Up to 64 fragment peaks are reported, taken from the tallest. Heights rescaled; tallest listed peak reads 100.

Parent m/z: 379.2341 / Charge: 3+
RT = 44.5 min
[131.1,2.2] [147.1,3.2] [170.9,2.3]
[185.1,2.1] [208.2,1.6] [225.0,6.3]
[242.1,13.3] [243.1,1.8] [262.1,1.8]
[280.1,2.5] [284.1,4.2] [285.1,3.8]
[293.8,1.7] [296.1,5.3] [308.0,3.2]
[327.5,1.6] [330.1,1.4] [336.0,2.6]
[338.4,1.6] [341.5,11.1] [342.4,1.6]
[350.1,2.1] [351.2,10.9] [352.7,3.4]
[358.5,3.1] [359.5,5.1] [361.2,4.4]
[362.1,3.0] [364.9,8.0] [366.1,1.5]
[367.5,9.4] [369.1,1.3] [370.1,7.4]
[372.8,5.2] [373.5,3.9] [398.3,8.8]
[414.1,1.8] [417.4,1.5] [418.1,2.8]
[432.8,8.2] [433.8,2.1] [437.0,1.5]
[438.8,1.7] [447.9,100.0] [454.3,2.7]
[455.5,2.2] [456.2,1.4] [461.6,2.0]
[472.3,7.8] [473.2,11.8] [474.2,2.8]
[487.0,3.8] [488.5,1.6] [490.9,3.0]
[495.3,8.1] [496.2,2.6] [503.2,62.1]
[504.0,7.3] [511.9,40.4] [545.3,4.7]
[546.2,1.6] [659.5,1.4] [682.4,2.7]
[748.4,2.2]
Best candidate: IQVIHGLLDK 99%
Modified residues: none; Molecular formula: C52H90N14O14; Theoretical neutral mass: 1134.6761 Da; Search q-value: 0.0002; Order not shown by the fragments: G6-D9
Peak assignments:
y8++	447.9
y9-H2O++ or y9-NH3++	503.2
y9++	511.9
b2+	242.1
y6++ or y9+++	341.5
y7++	398.3
b9++	495.3
b2-NH3+	225.0
b5++	296.1
y5+	545.3
y1+	147.1
y6+	682.4
b4+	454.3
y5+ iso1	546.2

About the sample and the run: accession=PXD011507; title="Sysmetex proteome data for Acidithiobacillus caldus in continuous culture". Sample species: Acidithiobacillus caldus. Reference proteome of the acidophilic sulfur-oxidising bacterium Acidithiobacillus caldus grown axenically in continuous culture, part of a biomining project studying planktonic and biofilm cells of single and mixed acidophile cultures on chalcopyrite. The sample: strain: DSM 8584; genome: GCF_000175575.2; setting: axenic continuous culture, 38 °C; medium: Mackintosh basal salt medium with 5 mM potassium tetrathionate, pH 2.0. Enzyme: trypsin. Spectra were acquired by CID fragmentation; the instrument was LTQ Orbitrap Elite. The fragment scans are low resolution (about ±0.5 m/z).